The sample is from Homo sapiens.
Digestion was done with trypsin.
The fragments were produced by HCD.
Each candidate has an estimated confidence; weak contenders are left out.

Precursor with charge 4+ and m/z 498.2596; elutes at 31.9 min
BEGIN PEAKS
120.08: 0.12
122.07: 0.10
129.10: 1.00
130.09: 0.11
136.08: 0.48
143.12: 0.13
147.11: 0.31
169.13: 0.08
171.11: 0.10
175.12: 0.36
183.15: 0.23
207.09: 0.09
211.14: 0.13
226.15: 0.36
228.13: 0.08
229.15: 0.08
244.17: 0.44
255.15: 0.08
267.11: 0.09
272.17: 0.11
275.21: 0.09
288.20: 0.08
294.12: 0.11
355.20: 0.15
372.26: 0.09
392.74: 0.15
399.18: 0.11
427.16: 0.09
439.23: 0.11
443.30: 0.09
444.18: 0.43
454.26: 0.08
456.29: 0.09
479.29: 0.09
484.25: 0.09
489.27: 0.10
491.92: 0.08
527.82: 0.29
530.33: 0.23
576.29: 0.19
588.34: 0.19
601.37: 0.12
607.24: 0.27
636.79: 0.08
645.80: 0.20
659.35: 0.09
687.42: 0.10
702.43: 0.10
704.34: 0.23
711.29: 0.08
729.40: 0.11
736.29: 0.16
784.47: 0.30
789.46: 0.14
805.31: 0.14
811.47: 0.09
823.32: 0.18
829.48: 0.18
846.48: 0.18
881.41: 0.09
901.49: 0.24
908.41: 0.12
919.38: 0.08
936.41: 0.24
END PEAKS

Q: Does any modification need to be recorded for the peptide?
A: Yes, the peptide is modified: carbamylation on the N-terminus.

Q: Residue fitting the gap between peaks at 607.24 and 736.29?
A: gap=129.05; residue=glutamate (E); residue mass=129.04

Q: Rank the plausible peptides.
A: [Carbamyl]-REDYESLPKEVASAKPK 99%

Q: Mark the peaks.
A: 129.10 y1-H2O, 130.09 y1-NH3, 136.08 immonium Y, 143.12 internal VA-CO, 147.11 y1, 171.11 internal VA, 183.15 internal LP-CO, 211.14 internal LP, 226.15 y2-H2O, 244.17 y2, 355.20 internal PKE, 372.26 y3, 427.16 b3-NH3, 443.30 y4, 444.18 b3, 454.26 internal PKEV, 479.29 y9^2, 527.82 y10^2, 530.33 y5, 601.37 y6, 607.24 b4, 636.79 b10-H2O^2, 645.80 b10^2, 736.29 b5, 805.31 b6-H2O, 811.47 y8-H2O, 823.32 b6, 829.48 y8, 908.41 a7, 919.38 b7-NH3, 936.41 b7

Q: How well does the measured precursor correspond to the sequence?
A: The deviation from the calculated m/z of 498.2615 is -3.7 ppm.

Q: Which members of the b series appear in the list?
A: b3, b4, b5, b6, b7 and b10.

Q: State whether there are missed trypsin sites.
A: Uncut after R1 and K9; total 2.

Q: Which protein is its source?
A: Deoxynucleoside triphosphate triphosphohydrolase SAMHD1 (SAMHD1, Q9Y3Z3), residues 470 to 486.